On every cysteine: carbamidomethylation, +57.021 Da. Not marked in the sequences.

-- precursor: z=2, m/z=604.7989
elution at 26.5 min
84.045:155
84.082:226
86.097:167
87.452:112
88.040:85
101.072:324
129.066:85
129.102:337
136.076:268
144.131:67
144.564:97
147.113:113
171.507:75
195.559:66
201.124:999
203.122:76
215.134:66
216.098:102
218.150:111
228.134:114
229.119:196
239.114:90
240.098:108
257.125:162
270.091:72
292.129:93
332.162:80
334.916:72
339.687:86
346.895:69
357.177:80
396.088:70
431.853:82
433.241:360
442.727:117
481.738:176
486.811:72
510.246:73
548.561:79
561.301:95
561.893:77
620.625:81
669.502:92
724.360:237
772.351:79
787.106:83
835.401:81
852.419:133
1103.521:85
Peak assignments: 201.124 [a(2)+]; 433.241 [y(4)+]; 129.102 [y(1)-H2O+]; 101.072 [immonium Q]; 136.076 [immonium Y]; 724.360 [y(6)+]; 84.082 [immonium K-NH3]; 229.119 [b(2)+]; 481.738 [y(8)-H2O++]; 86.097 [immonium L/I]; 257.125 [int. QQ]; 84.045 [immonium Q-NH3]; 852.419 [y(7)+]; 147.113 [y(1)+]; 218.150 [y(2)+]; 216.098 [int. QS]; 561.301 [y(5)+]; 292.129 [int. QY]; 88.040 [a(1)+]; 835.401 [y(7)-NH3+]; 357.177 [b(3)+]
Suggested sequence: DIQQYQSQAK
Estimated probability: 0.99
Formula: C51H81N15O19
Theoretical neutral mass: 1207.5833 Da
Precursor error: -0.1 ppm
Protein: SEC22 homolog B, vesicle trafficking protein b (sec22bb, A0A8P4FYU5)
Neutral mass: 1207.583 Da

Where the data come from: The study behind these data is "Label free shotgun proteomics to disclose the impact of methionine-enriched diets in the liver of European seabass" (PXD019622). The sample was obtained from Dicentrarchus labrax. Sample conditions: material: liver; time: 85 days of feeding. The digestion used trypsin. MS/MS acquired on Q Exactive.